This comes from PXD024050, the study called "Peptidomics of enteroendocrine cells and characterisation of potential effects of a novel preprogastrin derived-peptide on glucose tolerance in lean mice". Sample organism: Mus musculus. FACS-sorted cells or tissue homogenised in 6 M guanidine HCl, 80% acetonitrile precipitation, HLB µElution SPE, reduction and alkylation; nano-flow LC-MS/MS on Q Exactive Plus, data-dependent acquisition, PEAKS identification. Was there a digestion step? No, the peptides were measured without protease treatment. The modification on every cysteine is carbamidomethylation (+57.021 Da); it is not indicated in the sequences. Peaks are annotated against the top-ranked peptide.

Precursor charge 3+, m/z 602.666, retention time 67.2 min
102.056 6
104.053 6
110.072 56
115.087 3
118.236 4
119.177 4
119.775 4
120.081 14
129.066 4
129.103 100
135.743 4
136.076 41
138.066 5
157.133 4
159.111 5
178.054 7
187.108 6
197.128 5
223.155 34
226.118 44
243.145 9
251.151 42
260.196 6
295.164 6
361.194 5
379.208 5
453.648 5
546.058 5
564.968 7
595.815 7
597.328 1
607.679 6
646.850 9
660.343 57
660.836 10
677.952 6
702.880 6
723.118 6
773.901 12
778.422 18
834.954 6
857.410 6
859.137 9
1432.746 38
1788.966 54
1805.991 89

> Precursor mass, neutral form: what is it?
1804.976 Da, the result of (m/z minus 1.00728) times 3.

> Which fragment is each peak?
y2+ +KL (260.196); y13++ (778.422); y14++ +L (834.954); b2+ +HL (251.151); b3+ +Q (379.208); b10++ (595.815); b11++ +E (660.343); b12+ +L (1432.746); b13++ +N (773.901); b3-H2O+ (361.194); a2+ (223.155); precursor+ (1805.991); imm. E (102.056); imm. H (110.072)

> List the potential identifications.
- HLQLAIRNDEELNKL 99%

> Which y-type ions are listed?
y2, y13 and y14.

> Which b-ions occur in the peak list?
b2, b3, b10, b11, b12 and b13.